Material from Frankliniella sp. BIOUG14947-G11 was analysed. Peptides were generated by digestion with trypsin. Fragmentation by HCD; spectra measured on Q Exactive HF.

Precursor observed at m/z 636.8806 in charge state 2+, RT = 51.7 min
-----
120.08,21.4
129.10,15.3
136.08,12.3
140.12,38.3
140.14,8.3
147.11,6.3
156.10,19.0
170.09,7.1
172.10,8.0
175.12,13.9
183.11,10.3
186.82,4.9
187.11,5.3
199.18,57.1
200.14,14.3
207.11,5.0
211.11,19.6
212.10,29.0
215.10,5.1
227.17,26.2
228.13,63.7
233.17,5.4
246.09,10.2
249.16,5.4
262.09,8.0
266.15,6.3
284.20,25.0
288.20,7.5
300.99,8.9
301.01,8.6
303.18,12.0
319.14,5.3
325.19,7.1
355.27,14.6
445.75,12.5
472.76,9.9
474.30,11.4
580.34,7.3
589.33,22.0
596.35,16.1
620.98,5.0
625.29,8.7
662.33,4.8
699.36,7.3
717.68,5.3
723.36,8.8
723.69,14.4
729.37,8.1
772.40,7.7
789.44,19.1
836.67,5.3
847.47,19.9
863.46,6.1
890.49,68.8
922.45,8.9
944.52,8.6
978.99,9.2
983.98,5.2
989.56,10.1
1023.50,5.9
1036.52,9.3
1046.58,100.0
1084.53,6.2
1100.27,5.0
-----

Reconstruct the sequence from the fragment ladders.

Converting the precursor at m/z 636.8806 (2+) to neutral mass gives 1271.747 Da.

Stepping through the y ions from the C-terminus, beginning from water plus a proton (19.018):
y1 175.12: +156.10 = R
y2 288.20: +113.08 = L/I
y4 474.30: +186.10 = a gap that could be S + V
y5 589.33: +115.03 = D
y(n) 789.44: +200.11 = a gap that could be L/I + S, or T + V
y(n) 890.49: +101.05 = T
y(n) 989.56: +99.07 = V
y(n) 1046.58: +57.02 = G
Last y -> MH+ (whole peptide): 226.17 = a gap consistent with L/I + L/I

We read the b series from the N-terminus, starting from a proton (1.007):
b2 227.17: +226.16 = a gap consistent with L/I + L/I
b3 284.20: +57.03 = G

These singly charged ions give only part of the sequence: (226.16 Da)GVT(200.11 Da)D(186.10 Da)LR. L is written for L/I.

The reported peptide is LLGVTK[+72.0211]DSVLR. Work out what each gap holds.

- LL: calculated 226.168, observed 226.16
- K[+72.0211]: calculated 200.116, observed 200.11
- SV: calculated 186.100, observed 186.10
Whole peptide: calculated 1271.745 Da, measured 1271.747.

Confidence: very likely
Ions assigned:
175.12	y1
288.20	y2
474.30	y4
589.33	y5
789.44	y6
890.49	y7
445.75	y7 2+
989.56	y8
1046.58	y9
580.34	y10 2+
227.17	b2
284.20	b3
199.18	a2
187.11	internal SV